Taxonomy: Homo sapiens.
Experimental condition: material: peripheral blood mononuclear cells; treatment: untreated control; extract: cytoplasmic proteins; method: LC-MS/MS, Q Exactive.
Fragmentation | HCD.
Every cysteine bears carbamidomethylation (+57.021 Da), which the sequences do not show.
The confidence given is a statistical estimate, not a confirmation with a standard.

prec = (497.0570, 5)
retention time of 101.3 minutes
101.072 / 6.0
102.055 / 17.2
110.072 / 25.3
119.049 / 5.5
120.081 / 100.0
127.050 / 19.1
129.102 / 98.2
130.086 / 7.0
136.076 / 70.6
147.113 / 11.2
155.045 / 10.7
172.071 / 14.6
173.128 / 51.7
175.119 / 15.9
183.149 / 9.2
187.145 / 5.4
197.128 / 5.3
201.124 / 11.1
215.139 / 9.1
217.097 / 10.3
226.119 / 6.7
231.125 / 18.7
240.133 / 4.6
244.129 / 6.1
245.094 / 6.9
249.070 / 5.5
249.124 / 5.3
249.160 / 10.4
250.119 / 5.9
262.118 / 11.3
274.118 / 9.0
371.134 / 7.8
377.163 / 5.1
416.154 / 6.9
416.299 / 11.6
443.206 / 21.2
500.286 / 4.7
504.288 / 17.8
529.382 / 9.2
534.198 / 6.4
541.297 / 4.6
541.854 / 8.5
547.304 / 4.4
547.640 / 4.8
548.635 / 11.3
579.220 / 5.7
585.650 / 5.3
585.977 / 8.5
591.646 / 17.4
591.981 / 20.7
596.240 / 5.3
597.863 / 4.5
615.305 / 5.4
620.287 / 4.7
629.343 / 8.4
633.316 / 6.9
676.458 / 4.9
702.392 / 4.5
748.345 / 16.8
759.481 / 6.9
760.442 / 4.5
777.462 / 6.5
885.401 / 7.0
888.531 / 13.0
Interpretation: GNFNYIEFTRILKHGAKDKDD
Estimated probability: 0.90
Modified residues: none
Elemental formula: C111H169N31O34
Calculated monoisotopic mass: 2480.2448 Da
Mass error: +1.5 ppm
Matched intensity: 43%
Measured neutral mass: 2480.249 Da
Order not shown by the fragments: G1-N2, F3-Y5, F8-K13, G15-A16, K17-D18
Interpreted peaks: 102.055 [Imm-E], 110.072 [Imm-H], 120.081 [Imm-F], 136.076 [Imm-Y], 155.045 [b_2-NH3], 172.071 [b_2], 249.070 [y_2], 250.119 [y_7+++], 377.163 [y_3], 416.154 [b_4-NH3], 443.206 [y_8++], 548.635 [y_14+++], 579.220 [b_5-NH3], 591.646 [y_15+++], 591.981 [y_15+++ isotope], 596.240 [b_5], 620.287 [y_5], 629.343 [y_16+++], 748.345 [y_7], 885.401 [y_8]